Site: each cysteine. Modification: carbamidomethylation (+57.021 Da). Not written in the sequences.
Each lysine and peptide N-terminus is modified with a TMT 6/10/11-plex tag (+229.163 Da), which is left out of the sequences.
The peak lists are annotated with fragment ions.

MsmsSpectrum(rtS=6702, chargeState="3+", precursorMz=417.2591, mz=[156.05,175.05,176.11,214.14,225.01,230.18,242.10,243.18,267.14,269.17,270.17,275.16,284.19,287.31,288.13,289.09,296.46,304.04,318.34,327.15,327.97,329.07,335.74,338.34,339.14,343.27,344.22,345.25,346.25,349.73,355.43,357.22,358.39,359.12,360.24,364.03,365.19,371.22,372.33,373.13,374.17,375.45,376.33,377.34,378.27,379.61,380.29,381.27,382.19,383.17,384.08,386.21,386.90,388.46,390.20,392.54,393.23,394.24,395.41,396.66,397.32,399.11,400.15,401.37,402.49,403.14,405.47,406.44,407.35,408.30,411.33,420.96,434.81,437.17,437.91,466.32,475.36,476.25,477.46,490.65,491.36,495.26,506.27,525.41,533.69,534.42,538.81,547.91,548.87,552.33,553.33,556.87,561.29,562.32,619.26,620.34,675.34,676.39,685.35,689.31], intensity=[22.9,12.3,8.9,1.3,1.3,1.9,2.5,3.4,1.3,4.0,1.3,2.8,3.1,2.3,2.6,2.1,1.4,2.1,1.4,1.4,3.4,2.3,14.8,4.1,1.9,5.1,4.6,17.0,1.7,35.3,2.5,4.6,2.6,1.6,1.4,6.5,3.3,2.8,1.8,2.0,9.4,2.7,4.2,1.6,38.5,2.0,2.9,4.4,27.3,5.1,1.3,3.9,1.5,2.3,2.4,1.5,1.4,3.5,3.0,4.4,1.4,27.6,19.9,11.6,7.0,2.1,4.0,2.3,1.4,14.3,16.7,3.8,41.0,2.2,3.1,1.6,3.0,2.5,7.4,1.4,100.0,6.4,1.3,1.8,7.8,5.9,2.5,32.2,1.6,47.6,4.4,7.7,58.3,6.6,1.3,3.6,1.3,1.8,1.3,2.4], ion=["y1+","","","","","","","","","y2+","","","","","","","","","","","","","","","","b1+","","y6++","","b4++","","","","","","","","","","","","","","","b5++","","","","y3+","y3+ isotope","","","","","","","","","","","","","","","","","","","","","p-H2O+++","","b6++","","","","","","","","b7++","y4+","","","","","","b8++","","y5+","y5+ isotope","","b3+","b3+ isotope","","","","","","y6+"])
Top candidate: LAFHGILLH - 99%
Chemical formula: C58[13C]4H97N14[15N]O12 | Monoisotopic mass: 1248.7546 Da | Share of listed intensity explained: 59% | Backbone bonds with an ion: 7 of 8 | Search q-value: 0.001 | Protein: Selenocysteine-specific elongation factor (EEFSEC, P57772) | Residues: 444-452 | Organism: Homo sapiens | Observed mass: 1248.755 Da

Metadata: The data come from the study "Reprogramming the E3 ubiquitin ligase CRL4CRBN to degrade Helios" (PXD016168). The sample was sourced from Homo sapiens. Recorded for this sample: run type: fraction series; strain: Jurkat; material: cells; health: T-cell acute lymphoblastic leukemia cell line; time: 4 hours; tmt channels: vehicle (DMSO) x3, ALV1 1 µM, ALV2 1 µM; fraction: 2. Digestion of the proteins employed trypsin. Acquisition details: instrument Orbitrap Fusion Lumos, fragmentation CID. Fragment masses are of low resolution, good to about 0.5 m/z.